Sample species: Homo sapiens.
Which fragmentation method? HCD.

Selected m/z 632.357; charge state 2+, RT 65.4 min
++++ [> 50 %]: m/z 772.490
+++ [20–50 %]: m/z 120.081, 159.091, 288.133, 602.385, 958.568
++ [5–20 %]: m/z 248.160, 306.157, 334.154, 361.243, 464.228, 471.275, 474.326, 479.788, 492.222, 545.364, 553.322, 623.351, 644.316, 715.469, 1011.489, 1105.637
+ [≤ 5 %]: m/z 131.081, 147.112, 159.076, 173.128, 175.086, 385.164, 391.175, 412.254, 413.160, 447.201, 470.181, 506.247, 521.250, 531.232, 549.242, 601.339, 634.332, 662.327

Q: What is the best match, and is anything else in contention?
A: GTFWGLGALLTK
Posterior probability: 0.99

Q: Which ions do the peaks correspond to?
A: 147.11 -> y1, 248.16 -> y2, 361.24 -> y3, 474.33 -> y4, 545.36 -> y5, 602.39 -> y6, 715.47 -> y7, 772.49 -> y8, 958.57 -> y9, 479.79 -> y9^2+, 1105.64 -> y10, 553.32 -> y10^2+, 159.08 -> b2, 492.22 -> b4, 549.24 -> b5, 662.33 -> b6, 471.28 -> y9-17^2+, 288.13 -> b3-18, 531.23 -> b5-18, 644.32 -> b6-18, 131.08 -> a2, 464.23 -> a4, 521.25 -> a5, 634.33 -> a6, 623.35 -> parent-18^2+, 306.16 -> int. FW-28, 334.15 -> int. FW, 391.18 -> int. FWG, 120.08 -> imm. F, 159.09 -> imm. W

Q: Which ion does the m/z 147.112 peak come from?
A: Peak at m/z 147.112, assigned y1: the last residue (K), charge 1+.

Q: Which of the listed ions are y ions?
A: y1, y2, y3, y4, y5, y6, y7, y8, y9 and y10.

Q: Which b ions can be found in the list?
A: b2, b4, b5 and b6.